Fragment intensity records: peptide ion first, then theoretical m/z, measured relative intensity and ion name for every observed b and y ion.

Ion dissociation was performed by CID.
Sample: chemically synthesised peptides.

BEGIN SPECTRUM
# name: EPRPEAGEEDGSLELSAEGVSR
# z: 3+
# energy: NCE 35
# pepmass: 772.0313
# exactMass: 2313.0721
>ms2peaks
> 262.151   10% [y2]
> 340.672   3% [b6++]
> 353.180   1% [y7++]
> 361.219   11% [y3]
> 369.182   4% [b7++]
> 409.722   7% [y8++]
> 418.241   31% [y4]
> 474.243   6% [y9++]
> 480.257   6% [b4]
> 530.785   17% [y10++]
> 547.283   45% [y5]
> 555.739   27% [b10++]
> 574.301   6% [y11++]
> 584.249   6% [b11++]
> 602.812   8% [y12++]
> 609.299   8% [b5]
> 618.321   69% [y6]
> 627.765   25% [b12++]
> 660.326   6% [y13++]
> 680.336   4% [b6]
> 684.307   30% [b13++]
> 705.353   83% [y7]
> 724.847   15% [y14++]
> 737.358   17% [b7]
> 748.829   100% [b14++]
> 789.368   3% [y15++]
> 805.371   79% [b15++]
> 817.879   6% [y16++]
> 818.437   54% [y8]
> 848.887   61% [b16++]
> 866.400   32% [b8]
> 884.405   46% [b17++]
> 947.479   34% [y9]
> 948.927   52% [b18++]
> 966.445   3% [y19++]
> 977.437   28% [b19++]
> 995.443   4% [b9]
> 1026.971   34% [b20++]
> 1060.563   8% [y10]
> 1070.487   30% [b21++]
> 1110.470   6% [b10]
> 1147.595   1% [y11]
> 1204.617   3% [y12]
> 1254.523   8% [b12]
> 1367.607   3% [b13]
> 1448.686   1% [y14]
> 1496.650   1% [b14]
> 1609.734   1% [b15]
END SPECTRUM

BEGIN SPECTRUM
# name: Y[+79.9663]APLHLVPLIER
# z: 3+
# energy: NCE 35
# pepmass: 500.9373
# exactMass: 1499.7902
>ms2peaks
> 175.119   2% [y1]
> 304.162   1% [y2]
> 314.195   83% [y5++]
> 315.074   6% [b2]
> 363.729   1% [y6++]
> 388.181   8% [b6++]
> 417.246   6% [y3]
> 437.715   100% [b7++]
> 486.241   7% [b8++]
> 488.801   4% [y8++]
> 530.330   3% [y4]
> 542.783   5% [b9++]
> 593.869   7% [y10++]
> 599.325   2% [b10++]
> 627.382   94% [y5]
> 629.388   9% [y11++]
> 662.270   1% [b5]
> 775.354   21% [b6]
> 874.422   24% [b7]
END SPECTRUM

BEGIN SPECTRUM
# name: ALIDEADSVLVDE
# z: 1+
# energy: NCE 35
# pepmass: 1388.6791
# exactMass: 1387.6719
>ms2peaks
> 542.282   2% [b5]
> 613.319   5% [b6]
> 661.340   2% [y6]
> 728.346   13% [b7]
> 776.367   1% [y7]
> 815.378   10% [b8]
> 847.404   2% [y8]
> 914.447   72% [b9]
> 976.447   2% [y9]
> 1027.531   67% [b10]
> 1091.474   1% [y10]
> 1126.599   100% [b11]
> 1204.558   2% [y11]
> 1241.626   34% [b12]
END SPECTRUM

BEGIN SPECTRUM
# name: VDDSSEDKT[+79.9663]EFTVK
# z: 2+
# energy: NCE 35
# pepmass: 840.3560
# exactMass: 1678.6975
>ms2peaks
> 246.181   2% [y2]
> 330.130   12% [b3]
> 347.229   59% [y3]
> 417.162   13% [b4]
> 438.683   3% [b8++]
> 466.728   55% [y7++]
> 494.297   43% [y4]
> 504.194   15% [b5]
> 524.242   3% [y8++]
> 529.190   4% [b9++]
> 588.763   4% [y9++]
> 593.711   45% [b10++]
> 623.340   46% [y5]
> 632.279   13% [y10++]
> 633.236   9% [b6]
> 667.245   19% [b11++]
> 675.795   98% [y11++]
> 717.769   14% [b12++]
> 733.308   100% [y12++]
> 748.263   37% [b7]
> 767.303   8% [b13++]
> 790.822   29% [y13++]
> 804.354   61% [y6]
> 876.358   37% [b8]
> 932.449   19% [y7]
> 1047.476   21% [y8]
> 1057.372   4% [b9]
> 1176.518   5% [y9]
> 1186.415   17% [b10]
> 1263.550   7% [y10]
> 1333.483   38% [b11]
> 1434.531   6% [b12]
> 1533.599   11% [b13]
END SPECTRUM

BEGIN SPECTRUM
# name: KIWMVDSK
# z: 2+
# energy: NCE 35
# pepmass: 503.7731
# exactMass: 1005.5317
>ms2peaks
> 147.113   1% [y1]
> 234.145   51% [y2]
> 242.186   6% [b2]
> 349.172   5% [y3]
> 428.266   7% [b3]
> 430.720   2% [b7++]
> 439.726   3% [y7++]
> 448.240   6% [y4]
> 559.306   3% [b4]
> 579.281   7% [y5]
> 658.375   5% [b5]
> 765.360   58% [y6]
> 773.401   100% [b6]
> 860.433   7% [b7]
> 878.444   49% [y7]
END SPECTRUM

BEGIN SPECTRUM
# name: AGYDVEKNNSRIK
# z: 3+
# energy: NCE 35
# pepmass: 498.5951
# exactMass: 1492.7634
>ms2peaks
> 208.653   4% [y3++]
> 292.129   4% [b3]
> 309.190   1% [y5++]
> 366.212   4% [y6++]
> 407.156   11% [b4]
> 416.298   5% [y3]
> 430.259   22% [y7++]
> 439.206   1% [b8++]
> 503.330   2% [y4]
> 506.225   1% [b5]
> 539.744   3% [b10++]
> 544.315   37% [y9++]
> 601.828   85% [y10++]
> 617.373   21% [y5]
> 635.267   10% [b6]
> 674.336   24% [b12++]
> 683.360   60% [y11++]
> 711.870   100% [y12++]
> 731.416   5% [y6]
> 859.511   2% [y7]
END SPECTRUM

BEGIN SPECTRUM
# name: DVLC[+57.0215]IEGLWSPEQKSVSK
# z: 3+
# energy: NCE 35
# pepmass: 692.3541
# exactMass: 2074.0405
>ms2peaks
> 215.103   4% [b2]
> 234.145   1% [y2]
> 328.187   4% [b3]
> 451.751   3% [y8++]
> 488.217   3% [b4]
> 495.267   3% [y9++]
> 588.306   4% [y10++]
> 601.301   2% [b5]
> 644.848   3% [y11++]
> 673.359   6% [y12++]
> 730.344   2% [b6]
> 737.880   9% [y13++]
> 794.422   30% [y14++]
> 871.925   14% [b15++]
> 874.438   62% [y15++]
> 902.494   2% [y8]
> 930.980   100% [y16++]
> 980.514   4% [y17++]
> 989.526   2% [y9]
END SPECTRUM

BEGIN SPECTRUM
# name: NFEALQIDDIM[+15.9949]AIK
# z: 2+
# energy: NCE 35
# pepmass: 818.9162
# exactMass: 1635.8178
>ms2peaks
> 260.197   2% [y2]
> 262.119   9% [b2]
> 331.234   7% [y3]
> 391.161   16% [b3]
> 462.198   26% [b4]
> 478.269   18% [y4]
> 531.779   1% [y9++]
> 575.282   37% [b5]
> 588.321   1% [y10++]
> 591.353   11% [y5]
> 688.361   13% [y12++]
> 703.341   28% [b6]
> 706.380   21% [y6]
> 761.895   6% [y13++]
> 821.407   2% [y7]
> 931.452   10% [b8]
> 934.491   100% [y8]
> 1046.479   10% [b9]
> 1062.550   93% [y9]
> 1159.563   15% [b10]
> 1175.634   43% [y10]
> 1246.671   31% [y11]
> 1306.598   9% [b11]
> 1375.714   13% [y12]
> 1377.635   9% [b12]
> 1490.720   47% [b13]
END SPECTRUM

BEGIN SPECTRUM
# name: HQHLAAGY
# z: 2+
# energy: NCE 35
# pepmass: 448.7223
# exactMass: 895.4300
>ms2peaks
> 182.081   36% [y1]
> 239.103   36% [y2]
> 258.638   11% [b4++]
> 266.125   5% [b2]
> 294.156   47% [b5++]
> 310.140   28% [y3]
> 316.164   6% [y6++]
> 329.675   83% [b6++]
> 358.185   100% [b7++]
> 381.177   12% [y4]
> 403.184   8% [b3]
> 494.261   6% [y5]
> 516.268   21% [b4]
> 587.305   56% [b5]
> 631.320   4% [y6]
> 658.342   37% [b6]
> 715.363   20% [b7]
> 759.378   5% [y7]
END SPECTRUM

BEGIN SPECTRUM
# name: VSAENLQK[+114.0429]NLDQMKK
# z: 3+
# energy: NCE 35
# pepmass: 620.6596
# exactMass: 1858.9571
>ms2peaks
> 187.108   6% [b2]
> 258.145   2% [b3]
> 275.208   1% [y2]
> 381.713   1% [y6++]
> 387.187   5% [b4]
> 406.248   2% [y3]
> 438.734   3% [y7++]
> 492.759   3% [b8++]
> 501.230   3% [b5]
> 534.307   9% [y4]
> 549.781   6% [b9++]
> 559.803   28% [y8++]
> 606.323   10% [b10++]
> 614.314   2% [b6]
> 649.334   6% [y5]
> 663.836   4% [b11++]
> 680.374   11% [y10++]
> 727.865   2% [b12++]
> 737.396   30% [y11++]
> 742.373   4% [b7]
> 762.418   3% [y6]
> 793.386   8% [b13++]
> 801.917   53% [y12++]
> 837.436   99% [y13++]
> 857.433   5% [b14++]
> 876.461   3% [y7]
> 880.952   100% [y14++]
> 984.511   1% [b8]
END SPECTRUM

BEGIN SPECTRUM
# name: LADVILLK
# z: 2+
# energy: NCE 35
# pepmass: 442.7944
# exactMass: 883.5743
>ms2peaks
> 147.113   4% [y1]
> 185.128   28% [b2]
> 260.197   5% [y2]
> 300.155   8% [b3]
> 373.281   7% [y3]
> 386.252   2% [y7++]
> 399.224   6% [b4]
> 486.365   13% [y4]
> 512.308   4% [b5]
> 585.433   10% [y5]
> 625.392   7% [b6]
> 700.460   100% [y6]
> 738.476   5% [b7]
> 771.497   21% [y7]
END SPECTRUM

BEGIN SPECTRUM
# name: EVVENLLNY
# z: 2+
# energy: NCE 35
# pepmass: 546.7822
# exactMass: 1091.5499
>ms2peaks
> 182.081   52% [y1]
> 229.118   7% [b2]
> 296.124   55% [y2]
> 328.187   4% [b3]
> 409.208   36% [y3]
> 457.229   10% [b4]
> 522.292   14% [y4]
> 571.272   10% [b5]
> 636.335   12% [y5]
> 684.356   39% [b6]
> 765.378   15% [y6]
> 797.440   71% [b7]
> 864.446   5% [y7]
> 911.483   100% [b8]
END SPECTRUM